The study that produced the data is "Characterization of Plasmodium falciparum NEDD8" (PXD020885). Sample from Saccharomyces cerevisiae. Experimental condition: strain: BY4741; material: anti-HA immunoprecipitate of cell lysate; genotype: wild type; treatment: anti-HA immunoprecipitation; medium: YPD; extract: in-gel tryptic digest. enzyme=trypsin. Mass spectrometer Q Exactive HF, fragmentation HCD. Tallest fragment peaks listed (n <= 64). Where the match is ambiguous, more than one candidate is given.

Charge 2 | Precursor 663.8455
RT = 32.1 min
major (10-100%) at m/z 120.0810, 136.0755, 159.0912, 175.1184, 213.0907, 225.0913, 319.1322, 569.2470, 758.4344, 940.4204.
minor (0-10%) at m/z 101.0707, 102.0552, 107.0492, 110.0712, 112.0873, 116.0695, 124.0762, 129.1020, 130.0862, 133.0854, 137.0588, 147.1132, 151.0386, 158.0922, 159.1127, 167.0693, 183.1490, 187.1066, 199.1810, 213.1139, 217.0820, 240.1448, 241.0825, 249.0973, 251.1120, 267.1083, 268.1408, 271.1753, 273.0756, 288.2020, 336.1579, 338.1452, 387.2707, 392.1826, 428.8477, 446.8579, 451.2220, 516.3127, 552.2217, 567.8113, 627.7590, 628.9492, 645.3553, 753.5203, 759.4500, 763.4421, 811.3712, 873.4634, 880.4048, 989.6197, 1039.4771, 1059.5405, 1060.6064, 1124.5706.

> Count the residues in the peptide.
The peptide has 10 residues.

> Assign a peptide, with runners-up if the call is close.
(-17.03)-QRWDIEEVIR 99%

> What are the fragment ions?
175.1184: y1, 288.2020: y2, 387.2707: y3, 516.3127: y4, 645.3553: y5, 758.4344: y6, 873.4634: y7, 1059.5405: y8, 268.1408: b2, 569.2470: b4, 811.3712: b6, 940.4204: b7, 1039.4771: b8, 158.0922: y1-17, 271.1753: y2-17, 251.1120: b2-17, 552.2217: b4-17, 240.1448: a2, 101.0707: Imm-Q, 102.0552: Imm-E, 112.0873: Imm-R-17, 159.0912: Imm-W

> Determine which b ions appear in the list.
b2, b4, b6, b7 and b8.

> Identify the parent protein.
Serine palmitoyltransferase 2 (LCB2, P40970), residues 538 to 547.